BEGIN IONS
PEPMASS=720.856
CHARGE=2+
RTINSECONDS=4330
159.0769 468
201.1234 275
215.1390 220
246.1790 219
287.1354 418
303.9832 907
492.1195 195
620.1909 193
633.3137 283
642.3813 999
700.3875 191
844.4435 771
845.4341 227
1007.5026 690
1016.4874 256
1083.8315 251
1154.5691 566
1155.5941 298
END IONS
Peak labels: 246.1790 y_2 +VK, 642.3813 y_6, 844.4435 y_8 +SD, 1007.5026 y_9 +Y, 1154.5691 y_10 +F, 159.0769 b_2 +SA, 287.1354 b_3 +Q, 633.3137 y_11-NH3^2
Top candidate: SAQFYSDPLDAVK
Est. probability: 99%
Runners-up: n/a
PTMs: none
Elemental formula: C65H97N15O22
Monoisotopic mass: 1439.6933 Da
Bonds covered: 6 of 12
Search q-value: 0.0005
Source protein: Succinyl-CoA:3-ketoacid-coenzyme A transferase (oxct1a, Q6AZB2)
Taxon: Danio rerio

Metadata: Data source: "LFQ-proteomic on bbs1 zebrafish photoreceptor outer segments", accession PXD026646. The sample is from Danio rerio. Enzymatic digestion was performed using trypsin. Mass spectrometer Q Exactive HF, fragmentation HCD.